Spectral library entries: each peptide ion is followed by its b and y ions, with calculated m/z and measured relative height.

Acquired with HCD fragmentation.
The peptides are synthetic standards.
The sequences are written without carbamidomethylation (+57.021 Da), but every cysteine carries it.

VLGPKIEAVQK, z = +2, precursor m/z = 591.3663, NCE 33
    147.1128 : 500 y1
    213.1598 : 280 b2
    270.1812 : 150 b3
    275.1714 : 280 y2
    374.2398 : 80 y3
    404.7500 : 60 b8²⁺
    408.2529 : 50 y7²⁺
    445.2769 : 160 y4
    454.2842 : 20 b9²⁺
    456.7793 : 290 y8²⁺
    485.2900 : 999 y9²⁺
    495.3289 : 70 b5
    541.8320 : 539 y10²⁺
    574.3195 : 230 y5
    608.4130 : 140 b6
    687.4036 : 260 y6
    737.4556 : 190 b7
    808.4927 : 839 b8
    815.4985 : 140 y7
    907.5612 : 569 b9
    912.5513 : 160 y8
    969.5728 : 669 y9
    1035.6198 : 120 b10
    1082.6569 : 70 y10

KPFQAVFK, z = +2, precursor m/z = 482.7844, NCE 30
    147.1128 : 622 y1
    226.1550 : 122 b2
    286.6632 : 11 b5²⁺
    294.1812 : 566 y2
    393.2496 : 78 y3
    418.7369 : 411 y7²⁺
    464.2867 : 122 y4
    501.2820 : 22 b4
    572.3191 : 200 b5
    592.3453 : 133 y5
    671.3875 : 500 b6
    739.4138 : 289 y6
    818.4559 : 311 b7
    836.4665 : 999 y7

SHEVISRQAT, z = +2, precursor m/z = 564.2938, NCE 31
    120.0655 : 110 y1
    225.0982 : 999 b2
    354.1408 : 470 b3
    405.2169 : 50 b7²⁺
    453.2092 : 190 b4
    469.2462 : 150 b8²⁺
    504.7647 : 340 b9²⁺
    520.7778 : 250 y9²⁺
    562.2944 : 230 y5
    566.2933 : 80 b5
    675.3784 : 340 y6
    774.4468 : 400 y7
    903.4894 : 809 y8